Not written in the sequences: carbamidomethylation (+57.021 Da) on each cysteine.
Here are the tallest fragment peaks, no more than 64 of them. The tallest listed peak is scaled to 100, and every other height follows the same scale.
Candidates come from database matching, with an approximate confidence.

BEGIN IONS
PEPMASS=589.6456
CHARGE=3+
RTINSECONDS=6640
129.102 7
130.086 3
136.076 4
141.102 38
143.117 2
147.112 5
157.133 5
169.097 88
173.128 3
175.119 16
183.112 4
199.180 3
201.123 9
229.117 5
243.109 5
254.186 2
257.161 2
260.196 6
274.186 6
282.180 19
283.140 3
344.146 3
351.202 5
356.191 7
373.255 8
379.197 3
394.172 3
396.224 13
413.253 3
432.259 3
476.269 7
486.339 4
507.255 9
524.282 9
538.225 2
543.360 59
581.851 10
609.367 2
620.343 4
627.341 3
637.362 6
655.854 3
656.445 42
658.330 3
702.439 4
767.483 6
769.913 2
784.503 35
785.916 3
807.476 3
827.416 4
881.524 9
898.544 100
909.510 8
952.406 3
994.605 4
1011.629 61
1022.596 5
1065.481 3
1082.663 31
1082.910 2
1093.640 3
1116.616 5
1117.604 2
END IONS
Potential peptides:
1) LDDIGHN(+0.98)GLELISEIK (0.85)
PTMs: deamidation on N7 | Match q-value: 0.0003 | Protein: Probable transaldolase (tal, A0ABM5M2D4) | Residues: 134-149 | Observed mass: 1765.915 Da
Labelled peaks: y1 +K (147.112) | y2 +I (260.196) | y4 +SE (476.269) | y6 +LI (702.439) | y10 (1116.616) | y11(2+) +H (627.341) | y12(2+) +G (655.854) | y14(2+) +DI (769.913) | y15(2+) +D (827.416) | b2 +LD (229.117) | b3 +D (344.146) | b10 (1065.481) | y1-H2O (129.102) | y1-NH3 (130.086) | a2 (201.123)

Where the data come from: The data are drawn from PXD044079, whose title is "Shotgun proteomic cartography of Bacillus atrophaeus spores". The sample was taken from Bacillus atrophaeus ATCC 9372. The peptides come from proteins digested with trypsin. Mass spectrometer: Q Exactive HF.